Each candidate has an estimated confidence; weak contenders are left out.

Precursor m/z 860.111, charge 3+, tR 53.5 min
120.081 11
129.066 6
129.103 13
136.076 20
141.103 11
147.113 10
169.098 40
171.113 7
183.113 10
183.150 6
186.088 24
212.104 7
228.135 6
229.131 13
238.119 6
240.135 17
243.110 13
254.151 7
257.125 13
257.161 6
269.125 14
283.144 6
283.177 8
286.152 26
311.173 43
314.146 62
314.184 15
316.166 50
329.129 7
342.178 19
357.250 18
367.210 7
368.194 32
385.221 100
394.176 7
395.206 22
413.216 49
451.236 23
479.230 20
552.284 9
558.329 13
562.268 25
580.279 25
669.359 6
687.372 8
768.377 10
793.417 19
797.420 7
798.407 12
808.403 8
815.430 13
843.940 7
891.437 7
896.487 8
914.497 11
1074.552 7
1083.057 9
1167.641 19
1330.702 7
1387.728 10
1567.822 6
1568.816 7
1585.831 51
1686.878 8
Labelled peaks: -
Proposed peptide: not identified
Precursor neutral mass: 2577.311 Da

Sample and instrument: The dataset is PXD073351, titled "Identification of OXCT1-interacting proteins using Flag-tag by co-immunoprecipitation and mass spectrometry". Taxonomy: Homo sapiens. Sample details: strain: Huh7; material: cells; extract: Flag immunoprecipitate, in-gel trypsin digest. For digestion, trypsin was used. Mass spectrometer Q Exactive HF-X, fragmentation HCD.